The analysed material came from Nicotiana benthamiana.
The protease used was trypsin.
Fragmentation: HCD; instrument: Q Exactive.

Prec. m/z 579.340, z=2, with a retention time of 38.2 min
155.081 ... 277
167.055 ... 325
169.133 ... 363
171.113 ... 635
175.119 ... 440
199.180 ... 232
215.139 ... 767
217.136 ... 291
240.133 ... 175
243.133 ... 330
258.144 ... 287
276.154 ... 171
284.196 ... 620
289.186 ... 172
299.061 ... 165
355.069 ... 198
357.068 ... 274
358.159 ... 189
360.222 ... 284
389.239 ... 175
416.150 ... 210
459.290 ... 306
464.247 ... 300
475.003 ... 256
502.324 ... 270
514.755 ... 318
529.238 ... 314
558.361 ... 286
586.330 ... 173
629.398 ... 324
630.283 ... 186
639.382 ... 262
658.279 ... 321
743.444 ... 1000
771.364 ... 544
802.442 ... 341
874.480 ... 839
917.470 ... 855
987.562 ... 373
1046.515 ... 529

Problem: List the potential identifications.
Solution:
1. GILMNAVVAAAK, confident, 99%

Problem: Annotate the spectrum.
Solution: y8 (743.444) | y9 (874.480) | b2 (171.113) | b3 (284.196) | y10 (987.562) | y7 (629.398) | y5 (459.290) | y6 (558.361) | y4 (360.222) | y3 (289.186)